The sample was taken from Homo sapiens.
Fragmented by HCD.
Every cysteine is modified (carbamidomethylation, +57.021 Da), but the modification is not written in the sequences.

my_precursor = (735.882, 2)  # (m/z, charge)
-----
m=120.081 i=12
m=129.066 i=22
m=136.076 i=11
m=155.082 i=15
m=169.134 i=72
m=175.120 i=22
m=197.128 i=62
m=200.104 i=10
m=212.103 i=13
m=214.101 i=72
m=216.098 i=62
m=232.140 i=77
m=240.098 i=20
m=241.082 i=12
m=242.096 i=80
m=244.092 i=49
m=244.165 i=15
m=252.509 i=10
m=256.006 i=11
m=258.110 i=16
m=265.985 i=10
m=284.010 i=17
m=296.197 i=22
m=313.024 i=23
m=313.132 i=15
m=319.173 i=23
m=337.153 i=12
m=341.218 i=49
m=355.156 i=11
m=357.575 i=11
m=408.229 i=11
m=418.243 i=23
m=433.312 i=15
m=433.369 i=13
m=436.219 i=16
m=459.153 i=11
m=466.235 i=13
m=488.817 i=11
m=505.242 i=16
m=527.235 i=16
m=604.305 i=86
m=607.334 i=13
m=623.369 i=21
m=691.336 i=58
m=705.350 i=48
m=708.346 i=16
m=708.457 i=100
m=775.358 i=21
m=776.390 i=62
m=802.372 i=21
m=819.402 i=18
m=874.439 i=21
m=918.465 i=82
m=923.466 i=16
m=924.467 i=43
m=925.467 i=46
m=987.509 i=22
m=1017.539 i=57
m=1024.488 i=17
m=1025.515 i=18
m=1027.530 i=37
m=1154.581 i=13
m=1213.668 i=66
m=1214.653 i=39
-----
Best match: EQPVVVQSVGTDGR
Match confidence: 99%
Modifications: none | Chemical formula: C61H103N19O23 | Calculated monoisotopic mass: 1469.7474 Da | Share of listed intensity explained: 32% | Bonds covered: 10 of 13 | From protein: Large ribosomal subunit protein mL37 (MRPL37, Q9BZE1) | Precursor neutral mass: 1469.749 Da
Marked peaks: y1 at 175.12 | y2 at 232.14 | b2-H2O at 240.10 | b2-NH3 at 241.08 | b2 at 258.11 | internal PVV at 296.20 | b3-H2O at 337.15 | b3 at 355.16 | b4-H2O at 436.22 | y5 at 505.24 | y6 at 604.31 | y12^2 at 607.33 | y7 at 691.34 | y8-NH3 at 802.37 | y8 at 819.40 | y9 at 918.47 | y10 at 1017.54 | y12 at 1213.67